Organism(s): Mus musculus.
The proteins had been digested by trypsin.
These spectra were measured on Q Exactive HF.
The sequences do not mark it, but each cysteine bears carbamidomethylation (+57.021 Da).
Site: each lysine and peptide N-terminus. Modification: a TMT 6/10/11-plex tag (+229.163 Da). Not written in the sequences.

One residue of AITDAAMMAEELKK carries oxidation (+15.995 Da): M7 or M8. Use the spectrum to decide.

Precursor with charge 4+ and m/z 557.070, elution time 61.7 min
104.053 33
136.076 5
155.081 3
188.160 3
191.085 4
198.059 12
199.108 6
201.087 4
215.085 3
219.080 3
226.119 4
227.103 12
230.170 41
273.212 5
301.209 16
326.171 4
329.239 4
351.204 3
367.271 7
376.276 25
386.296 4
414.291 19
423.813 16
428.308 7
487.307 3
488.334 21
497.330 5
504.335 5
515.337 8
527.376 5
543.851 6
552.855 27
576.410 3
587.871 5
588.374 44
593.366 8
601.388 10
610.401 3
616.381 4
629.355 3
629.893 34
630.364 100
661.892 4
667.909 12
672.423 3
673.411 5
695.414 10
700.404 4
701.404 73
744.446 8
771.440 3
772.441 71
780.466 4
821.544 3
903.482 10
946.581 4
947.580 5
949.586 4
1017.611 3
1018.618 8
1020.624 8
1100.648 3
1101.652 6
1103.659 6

The peptide is AITDAAMM(+15.99)AEELKK, with the modification on M8. The observation of y7(2+) at 661.892 and b7 at 903.482 is consistent with M8 and inconsistent with M7.

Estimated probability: 99%
Fragment matches:
  104.053 imm(M)
  191.085 internal-M(+15.99)A-CO
  201.087 internal-AE
  219.080 internal-M(+15.99)A
  230.170 cleaved tag
  273.212 a1
  301.209 b1
  367.271 y2(2+)
  376.276 y1
  386.296 a2
  414.291 b2
  423.813 y3(2+)
  488.334 y4(2+)
  497.330 b3-H2O
  515.337 b3
  543.851 y5-H2O(2+)
  552.855 y5(2+)
  588.374 y6(2+)
  629.893 y7-CH4SO(2+)
  630.364 b4
  661.892 y7(2+)
  673.411 a5
  701.404 b5
  744.446 a6
  772.441 b6
  903.482 b7